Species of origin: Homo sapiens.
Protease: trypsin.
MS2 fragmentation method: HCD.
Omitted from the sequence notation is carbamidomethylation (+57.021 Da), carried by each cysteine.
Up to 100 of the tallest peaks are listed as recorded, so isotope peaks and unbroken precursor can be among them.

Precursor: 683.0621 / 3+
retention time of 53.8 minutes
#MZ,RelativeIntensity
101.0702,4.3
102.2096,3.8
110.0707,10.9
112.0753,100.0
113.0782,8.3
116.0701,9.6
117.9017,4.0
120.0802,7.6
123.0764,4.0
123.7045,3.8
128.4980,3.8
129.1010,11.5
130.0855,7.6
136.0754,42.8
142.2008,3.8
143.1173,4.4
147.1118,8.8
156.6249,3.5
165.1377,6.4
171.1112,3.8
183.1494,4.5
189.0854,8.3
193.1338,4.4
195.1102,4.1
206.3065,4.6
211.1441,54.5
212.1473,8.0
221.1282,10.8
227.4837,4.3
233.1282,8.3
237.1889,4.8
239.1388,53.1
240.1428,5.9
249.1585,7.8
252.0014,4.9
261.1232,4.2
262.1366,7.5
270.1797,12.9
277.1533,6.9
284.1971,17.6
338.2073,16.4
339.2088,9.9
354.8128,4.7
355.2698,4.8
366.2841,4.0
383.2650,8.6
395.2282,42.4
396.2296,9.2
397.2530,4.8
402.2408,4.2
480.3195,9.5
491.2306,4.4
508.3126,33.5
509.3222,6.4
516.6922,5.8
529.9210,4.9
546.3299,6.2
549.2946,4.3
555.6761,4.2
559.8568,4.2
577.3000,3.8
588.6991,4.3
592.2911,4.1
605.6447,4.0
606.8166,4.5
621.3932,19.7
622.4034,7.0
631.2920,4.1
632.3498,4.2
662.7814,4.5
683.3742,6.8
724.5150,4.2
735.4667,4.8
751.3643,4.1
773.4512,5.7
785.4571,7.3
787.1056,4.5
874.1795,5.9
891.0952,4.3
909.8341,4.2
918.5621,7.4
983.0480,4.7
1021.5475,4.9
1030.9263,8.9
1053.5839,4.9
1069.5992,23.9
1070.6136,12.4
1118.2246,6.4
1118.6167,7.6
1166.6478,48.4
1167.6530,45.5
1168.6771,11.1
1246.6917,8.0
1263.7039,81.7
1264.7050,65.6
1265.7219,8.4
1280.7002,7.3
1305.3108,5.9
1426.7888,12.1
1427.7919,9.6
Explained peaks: y1 +K (147.1118) | y2 +D (262.1366) | y9 (1069.5992) | y10 +P (1166.6478) | y11 +P (1263.7039) | y11 2+ (632.3498) | b2 +(+42.01)-PV (239.1388) | b3 +V (338.2073) | b4 +G (395.2282) | b5 +I (508.3126) | b6 +I (621.3932) | y1-H2O (129.1010) | y1-NH3 (130.0855) | y11-NH3 (1246.6917) | b2-H2O (221.1282) | a1 (112.0753) | a2 (211.1441) | a5 (480.3195) | int GI-CO (143.1173) | int GI (171.1112) | int YP-CO (233.1282) | int IY-CO (249.1585) | int YP (261.1232) | int VGI (270.1797) | int IY (277.1533) | int GII (284.1971) | int VGII (383.2650) | imm. Y (136.0754) | a1 iso1 (113.0782) | a2 iso1 (212.1473) | b2 iso1 (240.1428) | b4 iso1 (396.2296) | y10 iso1 (1167.6530) | y11 iso1 (1264.7050)
Best match: (+42.01)-PVVGIIYPPPEVRNIVDK (99%)
Modified residues: acetylation on the N-terminus
Elemental formula: C96H155N23O26
Precursor mass error: +6.4 ppm
Explained intensity: 68%
Species: Homo sapiens
Stretches of unproven order: P1-V2, P10-V16